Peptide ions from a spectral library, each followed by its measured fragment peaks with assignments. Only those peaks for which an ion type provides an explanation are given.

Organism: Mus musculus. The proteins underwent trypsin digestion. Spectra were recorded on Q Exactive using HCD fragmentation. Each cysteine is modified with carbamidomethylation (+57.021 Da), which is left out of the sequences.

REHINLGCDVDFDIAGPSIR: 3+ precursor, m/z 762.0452
325.672 (27) "b5^2+"
410.726 (11) "b7^2+"
423.211 (23) "b3"
472.288 (20) "y4"
508.299 (12) "a4"
529.310 (69) "y5"
536.297 (35) "b4"
548.255 (78) "b9^2+"
600.348 (100) "y6"
650.338 (34) "b5"
655.303 (44) "b11^2+"
713.430 (46) "y7"
786.348 (47) "b13^2+"
820.444 (20) "b7"
828.459 (47) "y8"
975.530 (40) "y9"
1090.554 (61) "y10"
1095.505 (29) "b9"
1304.645 (13) "y12"
1309.587 (16) "b11"
Reliability: near certain, 99%

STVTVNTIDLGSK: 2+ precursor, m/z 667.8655
129.103 (40) "y1-H2O"
130.087 (25) "y1-NH3"
147.113 (39) "y1"
161.093 (27) "a2"
171.077 (38) "b2-H2O"
173.129 (44) "int. TV-CO"
183.114 (11) "int. TV-H2O"
189.088 (58) "b2"
201.123 (51) "int. TV"
234.147 (12) "y2"
270.145 (70) "b3-H2O"
291.168 (27) "y3"
371.192 (52) "b4-H2O"
389.205 (13) "b4"
404.253 (52) "y4"
470.259 (11) "b5-H2O"
519.279 (34) "y5"
632.363 (31) "y6"
733.408 (26) "y7"
830.425 (27) "y8-NH3"
847.451 (100) "y8"
946.521 (52) "y9"
1047.574 (99) "y10"
Reliability: near certain, 99%

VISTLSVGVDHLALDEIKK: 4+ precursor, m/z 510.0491
147.113 (25) "y1"
161.092 (7) "int. ST-CO"
173.129 (7) "int. IS-CO"
185.165 (100) "a2"
187.144 (19) "int. TL-CO"
189.088 (10) "int. ST"
201.124 (7) "int. IS"
213.161 (49) "b2"
215.140 (9) "int. TL"
275.208 (19) "y2"
371.192 (7) "int. VGVD"
669.377 (66) "y12^2+"
718.913 (24) "y13^2+"
762.425 (56) "y14^2+"
816.484 (31) "y7"
818.967 (24) "y15^2+"
929.566 (20) "y8"
Reliability: near certain, 99%